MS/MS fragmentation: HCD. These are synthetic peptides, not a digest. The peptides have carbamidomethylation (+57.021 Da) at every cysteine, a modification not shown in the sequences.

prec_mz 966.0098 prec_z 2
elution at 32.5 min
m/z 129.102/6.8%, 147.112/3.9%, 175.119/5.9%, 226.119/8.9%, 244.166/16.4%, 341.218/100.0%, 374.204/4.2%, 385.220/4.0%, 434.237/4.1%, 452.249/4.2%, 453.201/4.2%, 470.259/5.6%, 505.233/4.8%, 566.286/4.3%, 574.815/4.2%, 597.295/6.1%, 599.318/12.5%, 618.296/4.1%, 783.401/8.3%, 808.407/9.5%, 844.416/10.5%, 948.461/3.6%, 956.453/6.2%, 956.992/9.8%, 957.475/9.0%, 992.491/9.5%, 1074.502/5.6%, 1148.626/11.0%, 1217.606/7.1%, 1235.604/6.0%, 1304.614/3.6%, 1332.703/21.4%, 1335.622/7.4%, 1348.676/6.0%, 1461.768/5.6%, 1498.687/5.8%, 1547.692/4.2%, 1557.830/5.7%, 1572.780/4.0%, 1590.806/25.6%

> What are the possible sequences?
KASSPQPSPPEEILEPPK
Reliability: 99%

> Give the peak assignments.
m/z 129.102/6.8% y1-H2O, 147.112/3.9% y1, 175.119/5.9% n/a, 226.119/8.9% internal PQ, 244.166/16.4% y2, 341.218/100.0% y3, 374.204/4.2% b4, 385.220/4.0% n/a, 434.237/4.1% n/a, 452.249/4.2% y4-H2O, 453.201/4.2% internal PPEE, 470.259/5.6% y4, 505.233/4.8% n/a, 566.286/4.3% internal PPEEI, 574.815/4.2% y10^2, 597.295/6.1% n/a, 599.318/12.5% b6, 618.296/4.1% b12^2, 783.401/8.3% b8, 808.407/9.5% n/a, 844.416/10.5% b16^2, 948.461/3.6% n/a, 956.453/6.2% n/a, 956.992/9.8% parent-H2O^2, 957.475/9.0% n/a, 992.491/9.5% n/a, 1074.502/5.6% n/a, 1148.626/11.0% y10, 1217.606/7.1% n/a, 1235.604/6.0% b12, 1304.614/3.6% n/a, 1332.703/21.4% y12, 1335.622/7.4% n/a, 1348.676/6.0% b13, 1461.768/5.6% b14, 1498.687/5.8% n/a, 1547.692/4.2% n/a, 1557.830/5.7% y14, 1572.780/4.0% b15-H2O, 1590.806/25.6% b15

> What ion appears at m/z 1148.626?
At m/z 1148.626: y10, corresponding to the last 10 residues (PPEEILEPPK), charge 1+.

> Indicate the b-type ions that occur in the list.
b4, b6, b8, b12, b13, b14, b15 and b16.